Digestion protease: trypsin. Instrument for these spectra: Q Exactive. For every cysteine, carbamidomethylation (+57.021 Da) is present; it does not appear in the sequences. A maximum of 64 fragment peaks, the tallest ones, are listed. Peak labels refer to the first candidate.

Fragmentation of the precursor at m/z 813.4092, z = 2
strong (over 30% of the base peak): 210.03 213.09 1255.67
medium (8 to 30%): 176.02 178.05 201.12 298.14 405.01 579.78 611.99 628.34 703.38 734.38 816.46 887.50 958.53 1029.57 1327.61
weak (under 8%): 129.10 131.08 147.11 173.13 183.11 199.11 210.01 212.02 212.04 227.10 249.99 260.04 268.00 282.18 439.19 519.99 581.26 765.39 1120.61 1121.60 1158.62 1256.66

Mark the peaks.
129.10 is y1-H2O; 131.08 is a2; 147.11 is y1; 298.14 is internal PEA; 439.19 is internal PDPE; 581.26 is internal PDPEAA; 628.34 is y13^2; 703.38 is y7; 734.38 is y15^2; 816.46 is y8; 887.50 is y9; 958.53 is y10; 1029.57 is y11; 1158.62 is y12; 1255.67 is y13

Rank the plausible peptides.
  SAPDPEAAALSGGNLQK (confidence 0.99)